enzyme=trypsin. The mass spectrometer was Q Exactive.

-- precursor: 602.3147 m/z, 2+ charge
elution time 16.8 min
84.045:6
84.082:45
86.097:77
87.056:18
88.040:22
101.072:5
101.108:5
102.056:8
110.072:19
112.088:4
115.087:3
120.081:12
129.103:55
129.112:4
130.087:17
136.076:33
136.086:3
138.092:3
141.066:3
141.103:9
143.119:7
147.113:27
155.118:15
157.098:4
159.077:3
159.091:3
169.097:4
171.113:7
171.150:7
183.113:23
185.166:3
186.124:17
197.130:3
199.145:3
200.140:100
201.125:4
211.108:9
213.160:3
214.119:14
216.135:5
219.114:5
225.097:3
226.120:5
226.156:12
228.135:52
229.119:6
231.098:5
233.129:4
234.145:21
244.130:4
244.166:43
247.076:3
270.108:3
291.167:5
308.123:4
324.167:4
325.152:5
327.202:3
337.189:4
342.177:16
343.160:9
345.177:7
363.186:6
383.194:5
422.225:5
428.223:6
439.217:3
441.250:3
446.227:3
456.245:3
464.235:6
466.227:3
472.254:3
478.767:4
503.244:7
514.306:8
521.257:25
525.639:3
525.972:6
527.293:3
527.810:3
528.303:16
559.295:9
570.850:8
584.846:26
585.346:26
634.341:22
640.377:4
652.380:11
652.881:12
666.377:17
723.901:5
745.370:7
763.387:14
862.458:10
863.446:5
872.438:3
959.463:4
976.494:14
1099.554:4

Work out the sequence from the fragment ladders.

The precursor m/z of 602.3147 at charge 2+ translates to a neutral mass of 1202.615 Da.

y series | from C-terminus | start H2O + H+ (19.018):
y1 147.113: +128.095 = K
y2 234.145: +87.032 = S
y3 363.186: +129.041 = E
y4 464.235: +101.049 = T
y5 521.257: +57.022 = G
y6 634.341: +113.084 = L/I
y7 763.387: +129.046 = E
y8 862.458: +99.071 = V
y9 976.494: +114.036 = N
Interval from the last y ion to the full peptide (MH+): 227.13 = possibly A + R, or L/I + N, or Q + V

With a proton (1.007) as the starting point, the b ladder from the N-terminus reads:
b2 228.135: +227.128 = possibly A + R, or L/I + N, or Q + V
b3 342.177: +114.042 = N
b4 441.250: +99.073 = V

That gives <gap 227.128>NVELGTESK; these steps do not settle the rest. Read L as L or I.

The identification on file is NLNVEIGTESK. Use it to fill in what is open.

227.128 Da is NL, whose residues add up to 227.127.
The whole peptide comes to 1202.614 Da, against 1202.615 measured.

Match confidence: 99%
Marked peaks: 84.05 -> imm(E-H2O), 84.08 -> imm(K-NH3), 86.10 -> imm(L/I), 87.06 -> a1, 101.11 -> imm(K), 102.06 -> imm(E), 129.10 -> y1-H2O, 130.09 -> y1-NH3, 141.07 -> int(GT-H2O), 143.12 -> int(IG-CO), 147.11 -> y1, 159.08 -> int(GT), 171.11 -> int(IG), 186.12 -> int(NV-CO), 200.14 -> a2, 201.13 -> int(VE-CO), 211.11 -> b2-NH3, 214.12 -> int(NV), 216.14 -> y2-H2O, 228.14 -> b2, 229.12 -> int(VE), 231.10 -> int(TE), 234.15 -> y2, 324.17 -> b3-H2O, 325.15 -> b3-NH3, 327.20 -> int(LNV), 342.18 -> b3, 343.16 -> int(NVE), 345.18 -> y3-H2O, 363.19 -> y3, 441.25 -> b4, 446.23 -> y4-H2O, 456.25 -> int(LNVE), 464.24 -> y4, 503.24 -> y5-H2O, 521.26 -> y5, 634.34 -> y6, 745.37 -> y7-H2O, 763.39 -> y7, 862.46 -> y8, 959.46 -> y9-NH3, 976.49 -> y9